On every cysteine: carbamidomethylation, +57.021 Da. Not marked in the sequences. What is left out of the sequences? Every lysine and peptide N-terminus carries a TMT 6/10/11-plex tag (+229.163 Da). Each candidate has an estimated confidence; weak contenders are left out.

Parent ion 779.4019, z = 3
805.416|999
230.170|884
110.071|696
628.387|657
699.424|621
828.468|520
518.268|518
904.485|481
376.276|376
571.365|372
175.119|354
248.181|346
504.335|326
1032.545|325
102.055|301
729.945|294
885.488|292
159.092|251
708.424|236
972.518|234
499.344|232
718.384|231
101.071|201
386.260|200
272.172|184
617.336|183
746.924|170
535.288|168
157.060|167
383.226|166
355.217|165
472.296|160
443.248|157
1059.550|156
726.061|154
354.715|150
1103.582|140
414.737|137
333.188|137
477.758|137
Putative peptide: GVLEAEGSSSSAQVSTVGQASR
Chance of being right: 0.99
Modifications: only the fixed ones; Intensity explained: 61%; Bonds covered: 17 of 21; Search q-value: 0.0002; Measured neutral mass: 2335.184 Da
Peak identities:
805.416: y8
230.170: tag ion
628.387: b4
699.424: b5
828.468: b6
518.268: y5
904.485: y9
175.119: y1
1032.545: y10
102.055: imm E
885.488: b7
972.518: b8
499.344: b3
718.384: y7
101.071: imm Q
386.260: b2
617.336: y6
1059.550: b9
1103.582: y11
333.188: y3

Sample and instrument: The sample is from Rattus norvegicus. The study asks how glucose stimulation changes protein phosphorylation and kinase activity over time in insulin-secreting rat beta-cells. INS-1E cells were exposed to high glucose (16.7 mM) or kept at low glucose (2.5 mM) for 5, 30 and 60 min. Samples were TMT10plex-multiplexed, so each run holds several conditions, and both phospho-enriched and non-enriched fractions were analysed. Conditions of this sample: strain: INS-1E; material: cell lysate; medium: Krebs-Ringer bicarbonate HEPES buffer; extract: TiO2 phosphopeptide-enriched; multiplexed conditions: high glucose 16.7 mM and low glucose 2.5 mM at 5, 30 and 60 min. Peptides were produced with trypsin as the protease. MS used: LTQ Orbitrap Elite.